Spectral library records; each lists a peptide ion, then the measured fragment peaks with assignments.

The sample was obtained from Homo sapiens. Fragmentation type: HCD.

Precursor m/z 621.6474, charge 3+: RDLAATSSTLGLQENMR
136.075|7
143.117|7
153.065|8
155.080|7
171.075|9
175.118|18 y1
183.075|6
185.091|6
187.143|7
238.153|5
240.096|11 int(QE-H2O)
258.107|5 int(QE)
291.670|5
298.101|5
305.666|10 b6-H2O^2+
306.158|7 y2
314.673|11 b6^2+
330.148|8 y5-H2O^2+
340.177|9
349.183|29 b7-H2O^2+
374.687|8
383.692|8
403.176|5 y3-NH3
420.199|19 y3
425.211|7
434.217|21
443.221|11 b9-H2O^2+
456.257|17 b4
476.761|8
499.296|7 a5
527.291|40 b5
531.233|5 y4-H2O
549.242|38 y4
551.326|6
584.310|7
607.803|5
610.327|21 b6-H2O
628.339|21 b6
640.345|6
659.289|8 y5-H2O
660.276|18 y5-NH3
677.299|54 y5
679.317|5
687.375|5 a7
697.359|13 b7-H2O
711.390|8
715.370|24 b7
731.833|5
784.392|24 b8-H2O
790.382|21 y6
797.397|5
802.394|9 b8
830.376|10 y7-NH3
831.392|5
847.404|100 y7
859.430|5
875.448|6 a9
885.437|42 b9-H2O
897.462|9
903.445|22 b9
911.435|14
960.487|14 y8
1010.500|6
1073.554|21 b11
How sure: 99%